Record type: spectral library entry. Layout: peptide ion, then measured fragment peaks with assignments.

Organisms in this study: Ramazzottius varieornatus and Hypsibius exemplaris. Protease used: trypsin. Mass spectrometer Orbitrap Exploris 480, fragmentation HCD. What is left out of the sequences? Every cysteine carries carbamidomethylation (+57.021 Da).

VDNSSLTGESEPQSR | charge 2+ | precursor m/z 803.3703
(162.131 19), (171.124 19), (215.105 19) = b2
(415.636 22), (487.264 44) = y4, (573.472 21)
(703.346 35) = y6, (889.398 94) = y8, (990.442 100) = b10
(1103.540 47) = y10, (1190.570 40) = y11
Chance of being right: 0.99

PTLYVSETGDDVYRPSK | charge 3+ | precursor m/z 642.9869
(171.113 86) = a2, (181.097 68) = b2-18, (187.108 10) = int VS
(187.144 25) = int TL-28, (189.088 8) = int SE-28, (199.108 77) = b2
(215.139 21) = int TL, (217.082 20) = int SE, (233.132 9)
(235.145 38) = int YV-28, (244.165 14), (249.160 25) = int LY-28
(258.143 9), (263.139 9) = int YV, (274.105 8) = int TGD
(276.154 8), (277.154 29) = int LY, (294.182 54) = b3-18
(298.138 7), (300.117 7), (303.209 6)
(312.194 35) = b3, (313.189 6) = y3-18, (318.132 11) = int SET
(322.175 6), (325.686 7) = y5^2+, (331.199 29) = y3
(332.207 6), (350.170 6) = int YVS, (368.163 6)
(375.220 10) = y6^2+, (376.224 10) = int LYV, (378.203 27) = int TLY
(389.130 11) = int TGDD, (423.224 7), (432.733 17) = y7^2+
(437.227 6), (447.261 30) = a4, (475.256 38) = b4
(480.255 7), (487.298 22) = y4, (490.250 8) = y8^2+
(497.202 8), (518.758 23) = y9^2+, (546.329 7) = a5
(553.279 7), (569.282 37) = y10^2+, (574.320 14) = b5
(633.807 14) = y11^2+, (634.298 11), (650.365 71) = y5
(659.309 9), (661.358 12) = b6, (668.311 18) = y12-18^2+
(677.320 51) = y12^2+, (726.854 45) = y13^2+, (749.433 34) = y6
(790.395 11) = b7, (799.388 10) = y14-18^2+, (808.390 44) = y14^2+
(864.464 51) = y7, (864.928 30) = y15^2+, (915.452 28) = y16^2+
(979.488 31) = y8, (980.479 7), (1018.499 9) = y9-18
(1024.450 11), (1036.506 100) = y9, (1119.542 7) = y10-18
(1123.525 9), (1137.551 73) = y10, (1178.515 12) = b11
(1248.577 7) = y11-18, (1266.604 27) = y11, (1267.583 11)
(1335.626 8) = y12-18, (1336.610 10) = y12-17, (1353.631 91) = y12
(1398.669 7), (1452.707 31) = y13, (1557.829 6)
Chance of being right: 0.99